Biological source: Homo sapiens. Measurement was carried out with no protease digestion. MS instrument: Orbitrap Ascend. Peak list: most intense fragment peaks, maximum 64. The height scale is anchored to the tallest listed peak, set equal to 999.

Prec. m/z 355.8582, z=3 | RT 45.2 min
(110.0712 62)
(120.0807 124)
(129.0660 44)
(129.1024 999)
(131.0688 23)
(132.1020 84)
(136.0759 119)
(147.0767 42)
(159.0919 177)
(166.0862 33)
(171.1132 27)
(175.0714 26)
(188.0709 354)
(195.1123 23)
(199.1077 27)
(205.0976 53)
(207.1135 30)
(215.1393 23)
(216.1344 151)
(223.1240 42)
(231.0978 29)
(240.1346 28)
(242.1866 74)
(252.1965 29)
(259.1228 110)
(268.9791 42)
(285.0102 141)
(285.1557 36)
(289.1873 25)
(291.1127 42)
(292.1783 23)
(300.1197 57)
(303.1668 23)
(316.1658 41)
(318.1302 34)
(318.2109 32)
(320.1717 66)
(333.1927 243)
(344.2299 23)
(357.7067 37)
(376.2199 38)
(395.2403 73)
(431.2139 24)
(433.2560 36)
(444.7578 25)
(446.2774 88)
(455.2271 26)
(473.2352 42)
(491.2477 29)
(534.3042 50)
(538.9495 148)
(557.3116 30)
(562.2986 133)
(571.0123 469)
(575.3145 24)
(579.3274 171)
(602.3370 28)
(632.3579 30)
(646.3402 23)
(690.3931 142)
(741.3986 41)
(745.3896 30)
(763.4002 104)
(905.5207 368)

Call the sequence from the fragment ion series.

Precursor: m/z 355.8582; charge: 3+; neutral mass: 1064.553 Da.

Here is the y series, read from the C-terminus and starting from water plus a proton (19.018):
y1 205.0976: +186.0798 = W
y2 333.1927: +128.0951 = K
y3 446.2774: +113.0847 = L/I
y4 575.3145: +129.0371 = E
y6 763.4002: +188.0857 = perhaps S + T (order unknown)
Subtracting the last y ion from MH+: 302.16 = an unread stretch

b ladder (N-terminus first), start = proton (1.007):
b2 175.0714: +174.0641 = perhaps A + C, or S + S (order unknown)
b3 303.1668: +128.0954 = K
b5 491.2477: +188.0809 = perhaps G + M, or S + T (order unknown)

These singly charged ions give only part of the sequence: [gap 174.0641]K[gap 188.0809]ELKW. Mass does not tell L from I, so L stands for either.

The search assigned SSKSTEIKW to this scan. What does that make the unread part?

174.0641 Da is SS, whose residues add up to 174.064.
188.0809 Da is ST, whose residues add up to 188.080.
The whole peptide comes to 1064.550 Da, against 1064.553 measured.

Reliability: 99%
Peak identities: 205.0976 is y(1), 333.1927 is y(2), 446.2774 is y(3), 575.3145 is y(4), 763.4002 is y(6), 175.0714 is b(2), 303.1668 is b(3), 491.2477 is b(5), 316.1658 is y(2)-NH3, 557.3116 is y(4)-H2O, 745.3896 is y(6)-H2O, 285.1557 is b(3)-H2O, 473.2352 is b(5)-H2O, 147.0767 is a(2), 159.0919 is immonium W